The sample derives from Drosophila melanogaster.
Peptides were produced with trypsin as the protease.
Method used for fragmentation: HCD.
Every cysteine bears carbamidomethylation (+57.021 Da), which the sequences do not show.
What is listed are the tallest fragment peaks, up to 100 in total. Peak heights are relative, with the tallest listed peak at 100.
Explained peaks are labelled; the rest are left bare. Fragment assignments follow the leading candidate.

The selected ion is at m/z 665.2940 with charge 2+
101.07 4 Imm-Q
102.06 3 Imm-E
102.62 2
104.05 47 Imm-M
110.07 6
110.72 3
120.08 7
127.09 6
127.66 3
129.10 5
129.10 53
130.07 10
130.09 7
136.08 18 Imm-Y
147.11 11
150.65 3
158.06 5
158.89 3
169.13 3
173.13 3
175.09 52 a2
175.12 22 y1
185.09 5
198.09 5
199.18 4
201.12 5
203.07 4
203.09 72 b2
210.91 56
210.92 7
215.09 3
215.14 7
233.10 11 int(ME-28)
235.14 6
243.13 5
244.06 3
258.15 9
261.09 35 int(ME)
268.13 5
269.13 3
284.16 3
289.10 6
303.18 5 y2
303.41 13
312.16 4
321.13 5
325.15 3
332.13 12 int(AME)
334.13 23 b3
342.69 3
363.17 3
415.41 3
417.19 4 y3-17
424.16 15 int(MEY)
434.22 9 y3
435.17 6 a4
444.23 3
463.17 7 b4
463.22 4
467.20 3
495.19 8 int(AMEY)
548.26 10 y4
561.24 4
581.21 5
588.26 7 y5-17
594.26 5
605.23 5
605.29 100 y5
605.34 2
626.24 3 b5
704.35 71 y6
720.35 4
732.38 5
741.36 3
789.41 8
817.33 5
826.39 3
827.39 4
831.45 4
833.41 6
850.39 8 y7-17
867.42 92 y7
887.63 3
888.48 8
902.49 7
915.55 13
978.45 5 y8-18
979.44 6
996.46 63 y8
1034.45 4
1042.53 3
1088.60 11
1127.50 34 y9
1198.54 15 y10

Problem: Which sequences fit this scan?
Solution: MAMEYVGNMQR - 99%

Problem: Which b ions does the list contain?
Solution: b2, b3, b4 and b5.